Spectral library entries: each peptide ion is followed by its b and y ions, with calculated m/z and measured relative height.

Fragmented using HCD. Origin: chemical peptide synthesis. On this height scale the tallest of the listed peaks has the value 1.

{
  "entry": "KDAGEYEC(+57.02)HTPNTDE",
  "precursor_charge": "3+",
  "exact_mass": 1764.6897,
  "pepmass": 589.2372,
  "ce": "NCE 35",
  "peak_list": [[148.060, 1.00, "y1"], [263.087, 0.40, "y2"], [501.230, 0.21, "b5"], [596.240, 0.17, "b10++"], [701.788, 0.14, "b12++"], [244.129, 0.13, "b2"], [664.294, 0.09, "b6"], [545.717, 0.09, "b9++"], [315.166, 0.07, "b3"], [809.826, 0.07, "b14++"], [793.336, 0.05, "b7"], [953.367, 0.05, "b8"], [372.188, 0.04, "b4"], [1090.426, 0.04, "b9"], [364.135, 0.04, "y3"], [644.767, 0.03, "b11++"], [1191.474, 0.03, "b10"], [752.312, 0.03, "b13++"], [575.231, 0.02, "y5"], [397.172, 0.01, "b7++"], [251.119, 0.01, "b5++"], [819.305, 0.01, "y14++"], [551.709, 0.01, "y9++"], [973.368, 0.01, "y8"], [478.178, 0.01, "y4"], [1102.411, 0.01, "y9"], [477.187, 0.01, "b8++"]]
}

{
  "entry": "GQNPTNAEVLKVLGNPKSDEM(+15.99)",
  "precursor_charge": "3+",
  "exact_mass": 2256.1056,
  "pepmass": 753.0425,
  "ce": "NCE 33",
  "peak_list": [[166.053, 1.00, "y1"], [186.087, 0.57, "b2"], [979.499, 0.55, "y18++"], [1036.520, 0.34, "y19++"], [722.303, 0.27, "y6"], [893.367, 0.26, "y8"], [1006.451, 0.20, "y9"], [1105.519, 0.17, "y10"], [1233.614, 0.14, "y11"], [930.972, 0.13, "y17++"], [880.448, 0.12, "y16++"], [1445.767, 0.10, "y13"]]
}

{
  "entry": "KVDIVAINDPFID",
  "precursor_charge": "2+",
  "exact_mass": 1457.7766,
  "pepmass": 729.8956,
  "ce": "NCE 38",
  "peak_list": [[968.541, 1.00, "b9"], [626.387, 0.81, "b6"], [247.129, 0.62, "y2"], [739.471, 0.56, "b7"], [555.350, 0.51, "b5"], [456.282, 0.28, "b4"], [491.250, 0.27, "y4"], [343.198, 0.25, "b3"], [853.514, 0.16, "b8"], [1212.662, 0.16, "b11"], [484.774, 0.09, "b9++"], [533.301, 0.08, "b10++"], [427.261, 0.08, "b8++"], [228.171, 0.07, "b2"], [394.197, 0.05, "y3"], [370.239, 0.04, "b7++"], [134.045, 0.04, "y1"], [1065.594, 0.03, "b10"], [313.697, 0.03, "b6++"]]
}

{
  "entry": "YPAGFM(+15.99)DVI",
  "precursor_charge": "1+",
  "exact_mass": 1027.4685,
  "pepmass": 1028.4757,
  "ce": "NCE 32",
  "peak_list": [[798.313, 1.00, "b7"], [261.123, 0.82, "b2"], [536.250, 0.70, "b5"], [865.412, 0.65, "y8"], [389.182, 0.62, "b4"], [332.160, 0.33, "b3"], [897.381, 0.24, "b8"]]
}

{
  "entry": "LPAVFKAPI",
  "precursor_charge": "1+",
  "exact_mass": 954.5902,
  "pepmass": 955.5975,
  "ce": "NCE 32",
  "peak_list": [[727.450, 1.00, "b7"], [381.250, 0.48, "b4"], [282.181, 0.40, "b3"], [656.413, 0.37, "b6"], [528.318, 0.28, "b5"], [229.155, 0.20, "y2"], [428.287, 0.15, "y4"], [211.144, 0.11, "b2"], [575.355, 0.07, "y5"], [300.192, 0.07, "y3"], [824.503, 0.02, "b8"], [842.513, 0.01, "y8"]]
}

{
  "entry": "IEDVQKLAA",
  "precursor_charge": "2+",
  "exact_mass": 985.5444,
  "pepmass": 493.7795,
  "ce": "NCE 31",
  "peak_list": [[744.425, 1.00, "y7"], [243.134, 0.98, "b2"], [873.468, 0.60, "y8"], [713.383, 0.55, "b6"], [358.161, 0.53, "b3"], [402.271, 0.51, "y4"], [161.092, 0.45, "y2"], [530.330, 0.37, "y5"], [826.467, 0.17, "b7"], [457.229, 0.16, "b4"]]
}

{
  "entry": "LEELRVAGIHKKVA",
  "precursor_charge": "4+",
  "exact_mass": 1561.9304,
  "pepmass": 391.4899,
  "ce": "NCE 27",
  "peak_list": [[483.956, 1.00, "y13+++"], [440.942, 0.39, "y12+++"], [291.690, 0.15, "y5++"], [397.928, 0.12, "y11+++"], [582.372, 0.07, "y5"], [868.489, 0.07, "b8"], [243.134, 0.05, "b2"], [317.218, 0.04, "y3"], [189.123, 0.04, "y2"], [596.388, 0.03, "y11++"], [376.742, 0.02, "y7++"], [412.261, 0.02, "y8++"], [660.909, 0.02, "y12++"], [348.232, 0.02, "y6++"], [461.795, 0.01, "y9++"], [752.478, 0.01, "y7"], [360.233, 0.01, "y10+++"], [539.846, 0.01, "y10++"], [458.945, 0.01, "b12+++"]]
}

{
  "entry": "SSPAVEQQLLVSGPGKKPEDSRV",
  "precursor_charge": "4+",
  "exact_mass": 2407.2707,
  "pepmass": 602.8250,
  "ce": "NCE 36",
  "peak_list": [[628.833, 1.00, "y12++"], [361.219, 0.70, "y3"], [678.367, 0.65, "y13++"], [702.342, 0.62, "y6"], [734.910, 0.46, "y14++"], [585.317, 0.28, "y11++"], [556.807, 0.23, "y10++"], [830.437, 0.22, "y7"], [175.071, 0.14, "b2"], [791.452, 0.14, "y15++"], [1256.659, 0.08, "y12"], [371.540, 0.07, "y10+++"], [419.558, 0.06, "y12+++"], [476.246, 0.06, "y4"], [855.481, 0.06, "y16++"], [343.161, 0.05, "b4"], [984.031, 0.05, "y18++"], [390.547, 0.05, "y11+++"], [1112.606, 0.04, "y10"], [745.409, 0.04, "y21+++"], [1169.627, 0.04, "y11"], [1015.553, 0.04, "y9"], [508.280, 0.03, "y9++"], [351.674, 0.03, "y6++"], [958.532, 0.03, "y8"], [1033.566, 0.03, "y19++"], [919.510, 0.03, "y17++"], [1355.728, 0.03, "y13"], [452.581, 0.03, "y13+++"], [827.389, 0.03, "b8"], [415.722, 0.03, "y7++"], [605.289, 0.03, "y5"], [442.230, 0.02, "b5"], [479.769, 0.02, "y8++"], [272.124, 0.02, "b3"], [571.272, 0.02, "b6"], [1069.084, 0.01, "y20++"], [940.473, 0.01, "b9"], [656.357, 0.01, "y18+++"], [1468.812, 0.01, "y14"], [490.275, 0.01, "y14+++"], [613.343, 0.01, "y17+++"], [699.331, 0.01, "b7"], [713.059, 0.01, "y20+++"], [602.004, 0.01, "b18+++"], [902.502, 0.01, "b18++"], [274.187, 0.01, "y2"], [967.023, 0.01, "b19++"], [1709.954, 0.01, "y16"], [1581.896, 0.01, "y15"], [764.405, 0.01, "b22+++"], [1053.557, 0.01, "b10"]]
}